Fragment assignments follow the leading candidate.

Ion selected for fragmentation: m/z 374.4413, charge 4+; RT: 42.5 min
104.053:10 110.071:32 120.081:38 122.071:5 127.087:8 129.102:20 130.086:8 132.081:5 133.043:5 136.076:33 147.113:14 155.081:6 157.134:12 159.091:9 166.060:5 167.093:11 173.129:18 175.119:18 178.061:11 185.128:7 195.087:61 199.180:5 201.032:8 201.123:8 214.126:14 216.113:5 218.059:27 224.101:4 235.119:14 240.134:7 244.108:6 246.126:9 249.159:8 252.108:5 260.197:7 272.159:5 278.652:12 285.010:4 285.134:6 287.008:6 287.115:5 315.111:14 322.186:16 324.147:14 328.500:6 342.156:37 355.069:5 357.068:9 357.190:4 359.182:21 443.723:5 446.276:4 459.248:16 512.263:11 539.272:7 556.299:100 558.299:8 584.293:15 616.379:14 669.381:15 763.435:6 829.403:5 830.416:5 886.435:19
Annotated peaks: {"y1": 175.119, "y2": 322.186, "y3": 459.248, "y4": 556.299, "y4^2+": 278.652, "y5": 669.381, "y6": 829.403, "y7": 886.435, "y7^2+": 443.723, "y8^3+": 328.500, "b2": 195.087, "b3": 342.156, "b5": 512.263, "y4-NH3": 539.272, "b3-H2O": 324.147, "a2": 167.093, "GP-CO internal": 127.087, "GP internal": 155.081, "GC[Carbamidomethyl] internal": 218.059, "PH internal": 235.119, "HF internal": 285.134, "PGC[Carbamidomethyl] internal": 315.111, "imm H": 110.071, "imm F": 120.081, "imm C(cam)": 133.043}
Ranking:
  GHFIGPGC[Carbamidomethyl]LPHFR - 99%
Theoretical neutral mass: 1493.7350 Da
Error: +0.7 ppm
Explained intensity: 58%
Cleavages seen: 10 of 12
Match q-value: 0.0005
From protein: Acrosin (JEQ12_015287, A0A836D4Z8)
Organism: Ovis aries
Residues whose order the peaks leave open: G1-H2, I4-G5

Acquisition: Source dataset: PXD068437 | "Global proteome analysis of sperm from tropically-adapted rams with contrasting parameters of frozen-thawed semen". The material is from Ovis aries. The sample: strain: hair sheep. The protein sample was treated with trypsin for digestion. Mass spectrometer used: Q Exactive Plus.